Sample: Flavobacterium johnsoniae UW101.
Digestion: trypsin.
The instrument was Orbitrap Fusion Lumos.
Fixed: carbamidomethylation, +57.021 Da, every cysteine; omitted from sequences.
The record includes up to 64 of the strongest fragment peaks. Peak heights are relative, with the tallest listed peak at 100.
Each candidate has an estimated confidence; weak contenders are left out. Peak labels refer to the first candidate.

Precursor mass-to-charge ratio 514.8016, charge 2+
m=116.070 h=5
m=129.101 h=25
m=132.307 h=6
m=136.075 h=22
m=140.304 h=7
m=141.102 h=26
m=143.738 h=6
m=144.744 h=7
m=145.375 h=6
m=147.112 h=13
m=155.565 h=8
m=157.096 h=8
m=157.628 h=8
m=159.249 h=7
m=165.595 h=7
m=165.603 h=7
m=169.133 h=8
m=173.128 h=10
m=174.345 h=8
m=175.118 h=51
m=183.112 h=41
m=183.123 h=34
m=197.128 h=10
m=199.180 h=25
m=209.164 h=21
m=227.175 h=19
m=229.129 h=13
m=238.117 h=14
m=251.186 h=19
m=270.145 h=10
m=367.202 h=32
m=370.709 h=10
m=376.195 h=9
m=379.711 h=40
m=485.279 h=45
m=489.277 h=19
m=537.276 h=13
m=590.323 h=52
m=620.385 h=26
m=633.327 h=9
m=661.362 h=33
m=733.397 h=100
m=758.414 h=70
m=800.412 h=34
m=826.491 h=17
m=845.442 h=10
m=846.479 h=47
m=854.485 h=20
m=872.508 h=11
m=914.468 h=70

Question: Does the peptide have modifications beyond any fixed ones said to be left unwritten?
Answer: Yes. Modification(s): an acetaldehyde adduct on the N-terminus.

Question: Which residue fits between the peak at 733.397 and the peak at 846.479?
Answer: The residue matching the gap of 113.082 is leucine or isoleucine (L/I), residue mass 113.084.

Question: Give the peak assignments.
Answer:
175.118  y1 +R
537.276  y4 +QYA
733.397  y6 +PV
367.202  y6^2+
846.479  y7 +I
183.123  b1 +(+26)-R
620.385  b5
854.485  b7 +YA
229.129  y2-17
826.491  a7
136.075  immonium Y

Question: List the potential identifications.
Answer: (+26)-RIPVQYAR (85%)

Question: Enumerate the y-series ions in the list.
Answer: y1, y4, y6 and y7.